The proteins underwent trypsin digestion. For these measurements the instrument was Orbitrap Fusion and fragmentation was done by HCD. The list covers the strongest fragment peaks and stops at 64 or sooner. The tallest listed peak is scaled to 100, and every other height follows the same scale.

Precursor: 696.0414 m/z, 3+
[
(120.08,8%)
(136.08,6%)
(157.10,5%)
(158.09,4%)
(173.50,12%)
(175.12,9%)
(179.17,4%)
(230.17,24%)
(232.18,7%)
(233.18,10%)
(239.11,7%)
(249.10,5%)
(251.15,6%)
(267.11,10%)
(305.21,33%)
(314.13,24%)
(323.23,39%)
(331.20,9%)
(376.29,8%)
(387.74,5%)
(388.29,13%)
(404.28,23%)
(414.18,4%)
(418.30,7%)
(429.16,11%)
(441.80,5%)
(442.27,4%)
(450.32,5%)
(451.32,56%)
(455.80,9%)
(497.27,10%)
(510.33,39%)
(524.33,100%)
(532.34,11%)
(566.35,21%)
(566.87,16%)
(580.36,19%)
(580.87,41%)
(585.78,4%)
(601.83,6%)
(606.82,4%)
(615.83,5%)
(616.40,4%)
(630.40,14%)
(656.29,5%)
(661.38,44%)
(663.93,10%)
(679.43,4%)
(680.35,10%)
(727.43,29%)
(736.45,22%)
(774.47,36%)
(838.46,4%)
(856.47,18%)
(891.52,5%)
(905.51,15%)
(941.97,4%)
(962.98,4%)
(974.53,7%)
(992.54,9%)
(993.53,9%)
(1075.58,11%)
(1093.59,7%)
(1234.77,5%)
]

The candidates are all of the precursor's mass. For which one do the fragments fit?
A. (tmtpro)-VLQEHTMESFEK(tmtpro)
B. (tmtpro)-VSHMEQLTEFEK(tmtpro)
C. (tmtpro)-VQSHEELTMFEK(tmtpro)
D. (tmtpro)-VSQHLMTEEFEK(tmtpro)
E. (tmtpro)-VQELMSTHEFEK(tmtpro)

E.

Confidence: secure
Peaks accounted for:
y1 +K(tmtpro): 451.32
y2 +E: 580.36
y3 +F: 727.43
y4 +E: 856.47
y5 +H: 993.53
y5²⁺: 497.27
b1 +(tmtpro)-V: 404.28
b2 +Q: 532.34
b3 +E: 661.38
b4 +L: 774.47
b5 +M: 905.51
b6 +S: 992.54
b7 +T: 1093.59
b8²⁺ +H: 615.83
b9²⁺ +E: 680.35
y4-H2O: 838.46
b6-H2O: 974.53
b7-H2O: 1075.58
b8-H2O²⁺: 606.82
a1: 376.29
internal-HEF: 414.18
imm F: 120.08
cleaved tag: 305.21